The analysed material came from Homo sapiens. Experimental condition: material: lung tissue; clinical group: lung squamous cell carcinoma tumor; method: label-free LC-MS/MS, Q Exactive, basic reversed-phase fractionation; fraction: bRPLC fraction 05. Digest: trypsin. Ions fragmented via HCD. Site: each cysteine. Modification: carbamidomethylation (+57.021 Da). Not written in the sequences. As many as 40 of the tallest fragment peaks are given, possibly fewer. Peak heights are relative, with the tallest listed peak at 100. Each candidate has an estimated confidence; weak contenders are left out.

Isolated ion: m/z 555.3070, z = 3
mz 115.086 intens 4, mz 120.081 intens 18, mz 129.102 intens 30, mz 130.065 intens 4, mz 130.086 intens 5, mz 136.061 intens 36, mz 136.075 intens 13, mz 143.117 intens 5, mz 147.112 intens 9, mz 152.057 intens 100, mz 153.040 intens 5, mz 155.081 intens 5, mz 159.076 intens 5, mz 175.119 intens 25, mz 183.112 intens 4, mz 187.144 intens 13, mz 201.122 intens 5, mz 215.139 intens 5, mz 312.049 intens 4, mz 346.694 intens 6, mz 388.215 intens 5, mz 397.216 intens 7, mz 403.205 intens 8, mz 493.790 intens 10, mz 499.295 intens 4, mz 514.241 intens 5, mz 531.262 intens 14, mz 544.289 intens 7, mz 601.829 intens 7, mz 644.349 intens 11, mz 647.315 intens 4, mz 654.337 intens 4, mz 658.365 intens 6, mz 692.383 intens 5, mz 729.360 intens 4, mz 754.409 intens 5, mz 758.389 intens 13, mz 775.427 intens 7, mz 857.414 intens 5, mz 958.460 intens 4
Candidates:
  (+43.01)-LHRLETLNLQNNR [99%]
Mods: carbamylation on the N-terminus
Formula: C69H118N26O22
Calculated mass: 1662.8914 Da
Precursor mass error: +4.7 ppm
Intensity explained: 32%
Protein's organism: Homo sapiens
Stretches of unproven order: H2-E5
Peak identities:
mz,ion
129.102,a1
175.119,y1
346.694,b5^2+
388.215,b6-H2O^2+
397.216,b6^2+
403.205,y3
514.241,y4-NH3
531.262,y4
644.349,y5
692.383,b5
754.409,y12^2+
758.389,y6
775.427,b6-H2O